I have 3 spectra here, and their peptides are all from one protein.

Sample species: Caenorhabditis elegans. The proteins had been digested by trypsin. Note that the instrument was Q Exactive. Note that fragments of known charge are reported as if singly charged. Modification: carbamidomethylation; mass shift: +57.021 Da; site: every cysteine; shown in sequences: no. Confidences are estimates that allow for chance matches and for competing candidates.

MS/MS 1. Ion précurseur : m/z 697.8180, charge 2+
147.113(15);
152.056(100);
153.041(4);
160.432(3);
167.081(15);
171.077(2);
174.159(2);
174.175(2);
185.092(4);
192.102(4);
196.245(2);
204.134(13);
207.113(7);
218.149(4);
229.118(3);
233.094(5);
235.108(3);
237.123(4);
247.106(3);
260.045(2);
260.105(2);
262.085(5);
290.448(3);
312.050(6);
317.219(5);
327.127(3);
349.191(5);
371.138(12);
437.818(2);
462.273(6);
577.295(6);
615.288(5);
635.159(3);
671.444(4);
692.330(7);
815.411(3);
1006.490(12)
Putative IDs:
1) EMQSNLDDLMAK | 99%
What each peak is: {"y1": 147.113, "y2": 218.149, "a2": 233.094, "y3": 349.191, "b3-18": 371.138, "y4": 462.273, "y5": 577.295, "y6": 692.330, "y9": 1006.490}

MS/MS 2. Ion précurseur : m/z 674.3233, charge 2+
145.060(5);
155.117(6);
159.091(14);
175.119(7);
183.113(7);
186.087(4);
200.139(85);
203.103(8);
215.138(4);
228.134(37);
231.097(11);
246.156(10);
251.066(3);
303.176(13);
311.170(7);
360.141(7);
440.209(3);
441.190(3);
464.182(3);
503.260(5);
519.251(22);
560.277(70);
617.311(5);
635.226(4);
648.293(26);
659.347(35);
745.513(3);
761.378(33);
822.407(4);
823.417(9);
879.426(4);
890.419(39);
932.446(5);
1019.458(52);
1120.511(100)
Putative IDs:
1) NLTEELESEQR | 99%
What each peak is: {"y1": 175.119, "a2": 200.139, "internal-TE-28": 203.103, "internal-LT": 215.138, "b2": 228.134, "internal-TE": 231.097, "y2": 303.176, "b3-18": 311.170, "internal-TEE": 360.141, "b4-18": 440.209, "y4": 519.251, "y5": 648.293, "y6": 761.378, "y7": 890.419, "y8": 1019.458, "y9": 1120.511}

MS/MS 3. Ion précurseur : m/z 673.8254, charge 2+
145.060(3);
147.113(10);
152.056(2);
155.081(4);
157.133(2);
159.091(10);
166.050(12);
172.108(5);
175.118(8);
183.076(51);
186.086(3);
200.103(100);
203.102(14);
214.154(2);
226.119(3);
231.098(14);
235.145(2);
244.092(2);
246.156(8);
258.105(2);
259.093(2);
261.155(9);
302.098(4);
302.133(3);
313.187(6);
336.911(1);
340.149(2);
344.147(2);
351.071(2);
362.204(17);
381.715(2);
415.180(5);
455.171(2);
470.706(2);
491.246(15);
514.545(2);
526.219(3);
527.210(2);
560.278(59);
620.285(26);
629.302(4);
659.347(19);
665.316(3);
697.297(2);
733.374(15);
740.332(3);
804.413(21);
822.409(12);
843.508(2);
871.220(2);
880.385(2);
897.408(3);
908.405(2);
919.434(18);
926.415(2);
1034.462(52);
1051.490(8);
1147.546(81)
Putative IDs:
1) AQLDDAIEETNK | 99%
What each peak is: {"y1": 147.113, "a2": 172.108, "b2-17": 183.076, "b2": 200.103, "internal-ET-28": 203.102, "internal-ET": 231.098, "internal-EE": 259.093, "y2": 261.155, "internal-DDA": 302.098, "b3": 313.187, "internal-LDD": 344.147, "y3": 362.204, "internal-LDDA": 415.180, "y4": 491.246, "b5-17": 526.219, "y5": 620.285, "y11-18^2": 629.302, "precursor-17^2": 665.316, "y6": 733.374, "y7": 804.413, "y8": 919.434, "y9": 1034.462, "y10": 1147.546}

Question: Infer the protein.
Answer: Non-muscle myosin heavy chain II (nmy-2, Q22869).